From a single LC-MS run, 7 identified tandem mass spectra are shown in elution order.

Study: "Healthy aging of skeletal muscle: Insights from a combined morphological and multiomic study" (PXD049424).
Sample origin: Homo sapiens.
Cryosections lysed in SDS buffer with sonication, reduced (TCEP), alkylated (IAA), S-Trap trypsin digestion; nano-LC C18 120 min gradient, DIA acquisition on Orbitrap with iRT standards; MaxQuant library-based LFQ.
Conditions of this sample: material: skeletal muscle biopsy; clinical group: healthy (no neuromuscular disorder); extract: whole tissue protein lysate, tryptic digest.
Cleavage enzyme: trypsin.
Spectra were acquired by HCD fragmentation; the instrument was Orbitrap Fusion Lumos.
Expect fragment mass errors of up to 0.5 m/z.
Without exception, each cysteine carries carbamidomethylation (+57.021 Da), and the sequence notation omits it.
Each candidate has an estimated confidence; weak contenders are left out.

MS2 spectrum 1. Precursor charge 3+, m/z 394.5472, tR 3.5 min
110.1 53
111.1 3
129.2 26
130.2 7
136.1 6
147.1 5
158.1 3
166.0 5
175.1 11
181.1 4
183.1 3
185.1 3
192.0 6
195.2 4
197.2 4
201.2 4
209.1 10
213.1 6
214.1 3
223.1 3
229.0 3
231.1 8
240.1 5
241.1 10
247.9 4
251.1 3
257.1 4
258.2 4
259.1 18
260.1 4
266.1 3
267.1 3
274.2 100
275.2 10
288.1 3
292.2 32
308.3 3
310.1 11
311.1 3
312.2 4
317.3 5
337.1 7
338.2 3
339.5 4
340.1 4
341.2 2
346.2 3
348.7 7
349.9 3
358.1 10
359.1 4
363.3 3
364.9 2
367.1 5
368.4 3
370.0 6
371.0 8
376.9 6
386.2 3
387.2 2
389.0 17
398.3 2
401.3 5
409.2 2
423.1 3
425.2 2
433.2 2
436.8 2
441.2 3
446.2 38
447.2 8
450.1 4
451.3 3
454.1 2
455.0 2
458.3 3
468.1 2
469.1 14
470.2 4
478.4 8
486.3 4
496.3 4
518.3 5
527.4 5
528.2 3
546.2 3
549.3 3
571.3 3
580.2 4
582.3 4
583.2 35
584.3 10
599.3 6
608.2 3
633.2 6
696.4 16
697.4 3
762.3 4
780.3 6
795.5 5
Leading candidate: KEEVIHGDVR, probability 0.99
Modifications: none; Chemical formula: C50H84N16O17; Monoisotopic mass: 1180.6200 Da; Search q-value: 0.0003
Peak assignments: y2 = 274.2, imm. H = 110.1, y4 = 446.2, y5 = 583.2, y5^2 = 292.2, y6 = 696.4, b4-17 = 469.1, y1 = 175.1, y5 M+1 = 584.3, b2-17 = 241.1, y4 M+1 = 447.2, b5 = 599.3, y7 = 795.5, b4-17 M+1 = 470.2, b4 = 486.3, y6 M+1 = 697.4

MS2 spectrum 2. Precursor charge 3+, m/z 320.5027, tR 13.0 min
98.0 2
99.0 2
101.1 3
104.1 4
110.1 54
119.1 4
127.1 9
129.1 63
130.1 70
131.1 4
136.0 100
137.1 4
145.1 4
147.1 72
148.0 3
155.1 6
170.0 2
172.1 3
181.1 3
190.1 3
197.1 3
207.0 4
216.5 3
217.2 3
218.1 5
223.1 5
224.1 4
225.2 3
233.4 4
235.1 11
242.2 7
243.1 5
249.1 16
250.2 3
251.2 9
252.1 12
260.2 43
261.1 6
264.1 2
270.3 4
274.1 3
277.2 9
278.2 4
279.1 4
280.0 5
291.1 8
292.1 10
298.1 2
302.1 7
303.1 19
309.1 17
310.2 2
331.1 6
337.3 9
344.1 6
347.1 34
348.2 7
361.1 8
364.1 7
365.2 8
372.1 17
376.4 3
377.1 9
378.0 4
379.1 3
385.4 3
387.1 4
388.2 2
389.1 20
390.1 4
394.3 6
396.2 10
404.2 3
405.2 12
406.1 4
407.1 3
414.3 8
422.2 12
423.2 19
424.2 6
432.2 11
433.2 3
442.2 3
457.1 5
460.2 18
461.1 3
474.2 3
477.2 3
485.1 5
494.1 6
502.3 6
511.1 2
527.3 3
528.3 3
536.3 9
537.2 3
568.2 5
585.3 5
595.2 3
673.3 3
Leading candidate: DGNHLYLK, probability 0.99
Modifications: none; Chemical formula: C43H66N12O13; Monoisotopic mass: 958.4872 Da; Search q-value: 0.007
Peak assignments: imm. Y = 136.0, y1 = 147.1, y1-18 = 129.1, imm. H = 110.1, y2 = 260.2, y3 = 423.2, y3-18 = 405.2, y5^2 = 337.3, y4 = 536.3, y3-18 M+1 = 406.1, y5 = 673.3

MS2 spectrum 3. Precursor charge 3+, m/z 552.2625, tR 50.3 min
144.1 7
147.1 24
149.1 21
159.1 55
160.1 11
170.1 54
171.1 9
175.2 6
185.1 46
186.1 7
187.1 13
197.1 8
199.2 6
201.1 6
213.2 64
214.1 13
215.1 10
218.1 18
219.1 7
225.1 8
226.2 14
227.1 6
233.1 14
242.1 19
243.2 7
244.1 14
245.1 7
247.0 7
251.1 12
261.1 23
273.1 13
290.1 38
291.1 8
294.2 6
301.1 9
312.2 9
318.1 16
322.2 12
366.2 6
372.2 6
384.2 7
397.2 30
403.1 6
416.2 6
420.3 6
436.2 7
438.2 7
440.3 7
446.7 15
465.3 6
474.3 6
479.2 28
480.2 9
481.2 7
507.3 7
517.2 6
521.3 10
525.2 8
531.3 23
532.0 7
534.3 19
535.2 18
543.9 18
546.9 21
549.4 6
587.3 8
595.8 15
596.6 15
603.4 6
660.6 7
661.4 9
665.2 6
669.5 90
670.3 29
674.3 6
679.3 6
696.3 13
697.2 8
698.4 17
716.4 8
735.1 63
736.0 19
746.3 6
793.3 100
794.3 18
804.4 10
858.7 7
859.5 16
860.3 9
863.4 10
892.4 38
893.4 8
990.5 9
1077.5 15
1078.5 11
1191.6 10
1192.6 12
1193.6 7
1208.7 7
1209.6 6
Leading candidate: WMFETRPLDSMNK, probability 0.99
Modifications: none; Chemical formula: C73H111N19O21S2; Monoisotopic mass: 1653.7643 Da; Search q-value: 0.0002
Peak assignments: y11^2 = 669.5, y12^2 = 735.1, imm. W = 159.1, a2 = 290.1, y4 = 479.2, y1 = 147.1, y2 = 261.1, y9^2 or b8^2 = 531.3, b2 = 318.1, y11^3 = 446.7, y10^2 = 595.8, y2-17 = 244.1, y7 = 804.4, y4 M+1 = 480.2, b3 = 465.3

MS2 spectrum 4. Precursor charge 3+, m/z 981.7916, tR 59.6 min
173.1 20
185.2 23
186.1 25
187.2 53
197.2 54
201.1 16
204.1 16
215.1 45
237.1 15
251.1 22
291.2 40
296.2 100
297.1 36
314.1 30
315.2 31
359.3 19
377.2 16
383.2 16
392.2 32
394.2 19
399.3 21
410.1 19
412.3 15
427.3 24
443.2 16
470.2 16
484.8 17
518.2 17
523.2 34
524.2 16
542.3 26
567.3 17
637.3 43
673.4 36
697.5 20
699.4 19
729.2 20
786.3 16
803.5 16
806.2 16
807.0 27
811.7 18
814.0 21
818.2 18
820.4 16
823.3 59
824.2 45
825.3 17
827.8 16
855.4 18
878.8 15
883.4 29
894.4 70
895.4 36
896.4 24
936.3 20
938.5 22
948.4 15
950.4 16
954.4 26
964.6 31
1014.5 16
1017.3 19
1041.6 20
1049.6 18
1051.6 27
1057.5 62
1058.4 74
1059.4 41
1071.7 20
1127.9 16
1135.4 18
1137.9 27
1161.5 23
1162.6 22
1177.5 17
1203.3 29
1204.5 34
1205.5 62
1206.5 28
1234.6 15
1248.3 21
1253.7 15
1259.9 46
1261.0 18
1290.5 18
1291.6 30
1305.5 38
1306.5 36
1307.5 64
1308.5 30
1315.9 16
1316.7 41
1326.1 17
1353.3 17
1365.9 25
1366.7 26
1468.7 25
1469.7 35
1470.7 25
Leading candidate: LTVLNMMKDDEGKYTFYAGENMTSGK, probability 0.99
Modifications: none; Chemical formula: C127H199N31O43S3; Monoisotopic mass: 2942.3500 Da; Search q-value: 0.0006
Peak assignments: b3-18 = 296.2, y9 = 894.4, y10 = 1057.5, y8 = 823.3, a2 = 187.2, b2 = 215.1, y6 = 637.3, y3 = 291.2, y12 = 1305.5, y12 M+1 = 1306.5, y9 M+1 = 895.4, y5 = 523.2, y11 = 1204.5, y4 = 392.2, b3 = 314.1, y2-18 = 186.1, y13 = 1468.7, b4 = 427.3, b10 = 1161.5, a4 = 399.3, b11 = 1290.5, y2 = 204.1, b14^2 = 820.4, b7 = 803.5, y5 M+1 = 524.2, y8^2 = 412.3

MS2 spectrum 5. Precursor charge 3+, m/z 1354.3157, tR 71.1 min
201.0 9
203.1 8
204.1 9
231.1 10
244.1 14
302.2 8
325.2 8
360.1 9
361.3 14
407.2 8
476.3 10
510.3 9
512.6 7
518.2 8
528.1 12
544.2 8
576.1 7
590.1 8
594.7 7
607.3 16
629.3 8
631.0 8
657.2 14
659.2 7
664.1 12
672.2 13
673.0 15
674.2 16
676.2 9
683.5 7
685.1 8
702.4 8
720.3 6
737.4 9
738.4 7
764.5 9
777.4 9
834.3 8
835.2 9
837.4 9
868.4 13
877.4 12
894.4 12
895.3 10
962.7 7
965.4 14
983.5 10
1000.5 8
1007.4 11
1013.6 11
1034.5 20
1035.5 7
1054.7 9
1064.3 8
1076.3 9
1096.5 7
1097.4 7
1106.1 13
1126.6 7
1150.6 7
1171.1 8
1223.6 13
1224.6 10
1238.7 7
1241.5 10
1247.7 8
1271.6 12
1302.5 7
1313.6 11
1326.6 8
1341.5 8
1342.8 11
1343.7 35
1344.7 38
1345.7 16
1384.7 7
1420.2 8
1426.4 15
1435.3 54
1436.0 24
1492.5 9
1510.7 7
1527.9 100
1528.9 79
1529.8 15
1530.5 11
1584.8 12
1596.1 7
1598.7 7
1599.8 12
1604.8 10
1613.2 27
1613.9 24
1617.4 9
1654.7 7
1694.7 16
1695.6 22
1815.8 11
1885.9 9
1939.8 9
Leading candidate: VMAENEYGIGEPTETTEPVKASEAPSPPDSLNIMDITK, probability 0.99
Modifications: none; Chemical formula: C174H278N42O65S2; Monoisotopic mass: 4059.9181 Da; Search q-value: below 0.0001
Peak assignments: y14 or y29^2 = 1527.9, y12 = 1343.7, y31^2 = 1613.2, y9 = 1034.5, b6 = 674.2, y32^2 or a16 = 1694.7, y5 = 607.3, y3 = 361.3, b6-17 = 657.2, y19^3 or y12^2 = 672.2, b8 = 894.4, y30^2 = 1584.8, b5-17 = 528.1, b8-17 = 877.4, b9 = 1007.4, y34^2 = 1815.8, b2 = 231.1, y4 = 476.3, y14^2 = 764.5, b7 = 837.4, y18 = 1885.9, b3 = 302.2, b10 = 1064.3, y6-18 = 702.4, y7 = 834.3, y5-17 = 590.1, a2 = 203.1, y15 = 1598.7, y21-18^2 = 1096.5, y9 M+1 = 1035.5, y14-17 = 1510.7, y6 = 720.3

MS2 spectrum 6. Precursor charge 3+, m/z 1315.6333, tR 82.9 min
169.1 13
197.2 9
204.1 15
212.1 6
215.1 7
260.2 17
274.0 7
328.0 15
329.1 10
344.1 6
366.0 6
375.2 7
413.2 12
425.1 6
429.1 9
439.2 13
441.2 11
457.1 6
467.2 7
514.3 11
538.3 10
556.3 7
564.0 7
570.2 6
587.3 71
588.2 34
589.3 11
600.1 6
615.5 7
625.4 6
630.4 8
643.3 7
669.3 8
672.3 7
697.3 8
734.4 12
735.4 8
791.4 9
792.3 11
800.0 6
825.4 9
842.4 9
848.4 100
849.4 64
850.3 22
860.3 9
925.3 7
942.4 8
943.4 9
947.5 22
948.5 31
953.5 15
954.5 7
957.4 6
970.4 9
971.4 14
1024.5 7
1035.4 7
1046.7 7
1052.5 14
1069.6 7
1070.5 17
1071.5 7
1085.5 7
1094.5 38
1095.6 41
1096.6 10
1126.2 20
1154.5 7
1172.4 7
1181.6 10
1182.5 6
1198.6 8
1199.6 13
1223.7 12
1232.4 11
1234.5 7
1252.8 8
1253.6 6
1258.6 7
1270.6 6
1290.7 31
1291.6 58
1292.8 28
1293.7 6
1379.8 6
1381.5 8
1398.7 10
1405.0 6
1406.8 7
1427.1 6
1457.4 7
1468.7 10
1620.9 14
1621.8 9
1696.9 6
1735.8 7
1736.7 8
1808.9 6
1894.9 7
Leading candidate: IELTVDGNQVEAQSPNPASTSADTNDPVFVGGFPDDLK, probability 0.90
Modifications: none; Chemical formula: C170H262N44O64; Monoisotopic mass: 3943.8600 Da; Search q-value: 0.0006
Peak assignments: y8 = 848.4, y5 = 587.3, y8 M+1 = 849.4, y10 = 1094.5, y5 M+1 = 588.2, y12 = 1290.7, y9 = 947.5, b21^2 = 1070.5, y2 = 260.2, b9-17 = 953.5, b10-17 = 1052.5, y15 = 1620.9, b4-18 = 439.2, y6 = 734.4, b11-17 = 1181.6, b5-18 = 538.3, y7 = 791.4, b8 = 842.4, b9 = 970.4, y15 M+1 = 1621.8, b8-17 = 825.4, a9 = 942.4, b11 = 1198.6, b5 = 556.3, a2 = 215.1, y3 = 375.2, b10 = 1069.6, b9-17 M+1 = 954.5, y16 = 1735.8, b25^2 = 1270.6, y5-17 = 570.2

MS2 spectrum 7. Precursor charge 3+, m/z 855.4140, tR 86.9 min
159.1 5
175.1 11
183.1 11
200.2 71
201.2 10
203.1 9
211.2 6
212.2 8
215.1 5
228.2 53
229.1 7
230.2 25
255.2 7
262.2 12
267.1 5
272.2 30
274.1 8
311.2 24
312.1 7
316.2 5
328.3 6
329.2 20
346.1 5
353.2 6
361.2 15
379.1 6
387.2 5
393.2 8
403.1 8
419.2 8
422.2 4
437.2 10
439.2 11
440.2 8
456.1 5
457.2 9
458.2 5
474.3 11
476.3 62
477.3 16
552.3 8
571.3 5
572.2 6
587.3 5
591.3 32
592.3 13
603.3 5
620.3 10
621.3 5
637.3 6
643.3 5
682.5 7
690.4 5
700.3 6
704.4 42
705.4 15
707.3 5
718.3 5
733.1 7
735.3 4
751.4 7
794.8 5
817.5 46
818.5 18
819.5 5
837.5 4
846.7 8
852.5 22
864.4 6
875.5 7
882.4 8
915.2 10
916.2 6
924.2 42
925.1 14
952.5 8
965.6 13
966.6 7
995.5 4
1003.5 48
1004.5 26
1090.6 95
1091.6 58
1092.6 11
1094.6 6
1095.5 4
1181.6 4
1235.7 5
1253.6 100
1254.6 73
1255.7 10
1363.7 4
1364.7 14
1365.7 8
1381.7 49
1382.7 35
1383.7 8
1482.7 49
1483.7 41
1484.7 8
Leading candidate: AMLSWEPPLEDGGSEITNYIVDK, probability 0.99
Modifications: none; Chemical formula: C114H174N26O39S; Monoisotopic mass: 2563.2152 Da; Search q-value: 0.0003
Peak assignments: y17^2 = 924.2, y10^2 = 591.3, y7 = 852.5, y3 = 361.2, y8 = 965.6, y2 = 262.2, a2 = 175.1, y4 = 474.3, y5-17 or y11^2 = 620.3, b2 = 203.1, y4-17 = 457.2, b4 = 403.1, y6 = 751.4, y16^2 = 875.5, y8 M+1 = 966.6, y9 = 1094.6, b6-18 = 700.3, y5 = 637.3, imm. W = 159.1, b5-18 = 571.3, b3 = 316.2, b6 = 718.3, y9 M+1 = 1095.5